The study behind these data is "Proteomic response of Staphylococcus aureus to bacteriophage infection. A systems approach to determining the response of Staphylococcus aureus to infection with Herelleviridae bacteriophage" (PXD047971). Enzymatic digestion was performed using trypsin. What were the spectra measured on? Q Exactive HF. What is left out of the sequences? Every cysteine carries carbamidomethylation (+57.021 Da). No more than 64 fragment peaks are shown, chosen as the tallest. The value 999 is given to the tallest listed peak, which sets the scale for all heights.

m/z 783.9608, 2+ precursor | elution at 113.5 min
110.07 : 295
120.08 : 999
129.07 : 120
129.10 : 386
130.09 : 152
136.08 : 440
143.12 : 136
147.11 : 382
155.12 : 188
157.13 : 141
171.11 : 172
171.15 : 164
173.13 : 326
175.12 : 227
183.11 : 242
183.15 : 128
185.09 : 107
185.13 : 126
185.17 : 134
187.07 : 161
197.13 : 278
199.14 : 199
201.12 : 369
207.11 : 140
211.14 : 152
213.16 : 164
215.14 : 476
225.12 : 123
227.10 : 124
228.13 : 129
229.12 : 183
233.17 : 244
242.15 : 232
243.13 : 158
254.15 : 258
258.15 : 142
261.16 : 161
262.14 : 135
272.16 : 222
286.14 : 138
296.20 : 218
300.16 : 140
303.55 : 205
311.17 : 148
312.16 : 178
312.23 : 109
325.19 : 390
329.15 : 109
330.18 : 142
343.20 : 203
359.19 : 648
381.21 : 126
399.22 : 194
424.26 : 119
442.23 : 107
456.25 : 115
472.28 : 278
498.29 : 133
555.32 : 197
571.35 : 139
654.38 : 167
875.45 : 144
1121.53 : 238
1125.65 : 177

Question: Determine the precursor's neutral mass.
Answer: The calculation (m/z − 1.00728) × 2 returns 1565.907 Da.

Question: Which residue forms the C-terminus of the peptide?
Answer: Lysine, symbol K.

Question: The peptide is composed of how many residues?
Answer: Length: 16 residues.

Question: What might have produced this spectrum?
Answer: AGITVGVADIVVLPDK
ID confidence: secure

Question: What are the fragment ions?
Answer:
  129.07 b2
  129.10 y1-H2O
  130.09 y1-NH3
  147.11 y1
  228.13 int GVA
  242.15 b3
  254.15 int GIT-H2O
  258.15 int TVG
  262.14 y2
  272.16 int GIT
  286.14 int VAD
  300.16 int ADI
  312.23 int IVV
  325.19 b4-H2O
  343.20 b4
  359.19 y3
  399.22 int VADI
  424.26 b5-H2O
  472.28 y4
  571.35 y5
  654.38 y13-H2O(2+)
  1125.65 y11

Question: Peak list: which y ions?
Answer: y1, y2, y3, y4, y5 and y11.